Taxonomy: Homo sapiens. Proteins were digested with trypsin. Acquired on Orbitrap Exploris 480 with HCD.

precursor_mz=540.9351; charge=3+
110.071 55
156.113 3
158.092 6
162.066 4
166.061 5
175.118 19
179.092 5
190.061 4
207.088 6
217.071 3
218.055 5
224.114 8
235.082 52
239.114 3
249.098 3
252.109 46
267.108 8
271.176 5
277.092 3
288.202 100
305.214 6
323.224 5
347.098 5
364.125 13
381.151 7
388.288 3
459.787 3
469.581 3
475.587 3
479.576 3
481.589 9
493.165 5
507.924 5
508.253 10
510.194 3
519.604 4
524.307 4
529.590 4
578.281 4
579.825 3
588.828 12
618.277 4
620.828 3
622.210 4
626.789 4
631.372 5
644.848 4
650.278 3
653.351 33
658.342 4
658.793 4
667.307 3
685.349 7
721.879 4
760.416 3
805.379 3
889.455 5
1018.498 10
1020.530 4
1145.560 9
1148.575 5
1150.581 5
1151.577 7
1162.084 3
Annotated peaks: Imm-H = 110.07, y1-NH3+ = 158.09, y1+ = 175.12, a2+ = 224.11, b2-NH3+ = 235.08, internal-HE-CO = 239.11, internal-HE-H2O = 249.10, b2+ = 252.11, internal-HE = 267.11, y2-NH3+ = 271.18, y2+ = 288.20, intact tag = 305.21, b3-NH3+ = 364.13, b3+ = 381.15, b4-NH3+ = 493.17, b4+ = 510.19, p-CH4SO+++ = 519.60, y7-CH4SO++ = 588.83, y7++ = 620.83, b5-NH3+ = 622.21, y8-CH4SO++ = 653.35, b8-NH3++ = 658.79, b8++ = 667.31, y8++ = 685.35
Proposed peptides:
- NHEEEM[Oxidation]K[TMTpro]DLR [firm]
Modifications: oxidation on M6 and a TMTpro tag on K7; Elemental formula: C60[13C]7H110N18[15N]2O24S; Calculated mass: 1619.7898 Da; Mass error: -3.9 ppm; Backbone bonds with an ion: 5 of 9; Protein match: Keratin, type I cytoskeletal 10 (KRT10, P13645); Position in protein: 286-295; Neutral mass: 1619.783 Da